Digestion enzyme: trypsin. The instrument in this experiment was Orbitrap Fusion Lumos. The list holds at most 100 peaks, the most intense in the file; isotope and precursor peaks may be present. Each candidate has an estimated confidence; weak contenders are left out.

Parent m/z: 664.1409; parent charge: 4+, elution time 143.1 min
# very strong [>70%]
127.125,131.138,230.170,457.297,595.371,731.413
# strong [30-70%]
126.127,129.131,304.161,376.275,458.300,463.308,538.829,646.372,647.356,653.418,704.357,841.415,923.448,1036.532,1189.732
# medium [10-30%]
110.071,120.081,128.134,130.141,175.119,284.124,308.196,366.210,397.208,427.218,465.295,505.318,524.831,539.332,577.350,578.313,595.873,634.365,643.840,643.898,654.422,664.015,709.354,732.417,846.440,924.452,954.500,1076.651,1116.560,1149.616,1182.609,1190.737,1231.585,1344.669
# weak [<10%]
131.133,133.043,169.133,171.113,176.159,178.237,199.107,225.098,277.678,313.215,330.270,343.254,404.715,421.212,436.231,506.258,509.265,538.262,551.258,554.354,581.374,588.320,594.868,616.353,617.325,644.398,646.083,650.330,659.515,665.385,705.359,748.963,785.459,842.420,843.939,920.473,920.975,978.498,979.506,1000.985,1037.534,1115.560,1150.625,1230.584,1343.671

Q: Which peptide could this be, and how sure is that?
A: (tmt)-K(tmt)ADVGFLPPLPTLDPEEK(tmt) (confident, 99%)

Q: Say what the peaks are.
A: 376.275 is y1, 505.318 is y2, 634.365 is y3, 731.413 is y4, 366.210 is y4++, 846.440 is y5, 465.295 is b5++, 1076.651 is b6, 538.829 is b6++, 1189.732 is b7, 595.371 is b7++, 643.898 is b8++, 748.963 is b10++, 616.353 is y3-H2O, 308.196 is int. LPP, 427.218 is int. PTLD, 120.081 is F immonium, 230.170 is intact tag, 126.127 is reporter ion, 127.125 is reporter ion, 128.134 is reporter ion, 129.131 is reporter ion, 130.141 is reporter ion, 131.133 is reporter ion, 131.138 is reporter ion, 539.332 is b6++ M+1, 595.873 is b7++ M+1, 644.398 is b8++ M+1, 732.417 is y4 M+1, 1190.737 is b7 M+1
Probable second peptide in the scan: (tmt)-AYNMVDIIHSVVDER, charge 3, m/z 664.01; its peaks: 175.119 is y1, 304.161 is y2, 578.313 is b3, 617.325 is y5, 704.357 is y6, 709.354 is b4, 841.415 is y7, 923.448 is b6, 954.500 is y8, 1036.532 is b7, 1149.616 is b8, 1182.609 is y10